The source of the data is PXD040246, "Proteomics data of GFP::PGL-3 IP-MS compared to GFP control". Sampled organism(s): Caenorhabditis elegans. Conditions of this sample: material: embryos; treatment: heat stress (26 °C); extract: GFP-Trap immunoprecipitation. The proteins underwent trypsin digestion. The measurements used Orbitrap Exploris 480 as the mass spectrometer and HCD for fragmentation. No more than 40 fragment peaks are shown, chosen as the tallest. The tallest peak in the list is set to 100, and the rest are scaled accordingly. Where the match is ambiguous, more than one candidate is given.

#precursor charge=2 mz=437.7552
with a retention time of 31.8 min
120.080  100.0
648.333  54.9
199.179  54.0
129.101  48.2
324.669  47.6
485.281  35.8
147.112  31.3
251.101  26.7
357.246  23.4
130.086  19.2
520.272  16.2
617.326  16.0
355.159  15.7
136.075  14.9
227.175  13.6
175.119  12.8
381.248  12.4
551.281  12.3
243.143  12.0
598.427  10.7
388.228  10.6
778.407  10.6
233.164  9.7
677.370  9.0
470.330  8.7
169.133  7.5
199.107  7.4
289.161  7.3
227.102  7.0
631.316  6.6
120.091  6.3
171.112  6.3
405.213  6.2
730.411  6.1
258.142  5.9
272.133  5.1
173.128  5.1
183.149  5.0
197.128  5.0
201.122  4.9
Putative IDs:
  LLPEQFK 0.70
Measured neutral mass: 873.496 Da
Peak annotations: {"147.112": "y1", "551.281": "y4", "648.333": "y5", "324.669": "y5²⁺", "227.175": "b2", "129.101": "y1-H2O", "130.086": "y1-NH3", "405.213": "y3-NH3", "199.179": "a2", "199.107": "int PE-CO", "227.102": "int PE", "355.159": "int PEQ", "120.080": "imm. F"}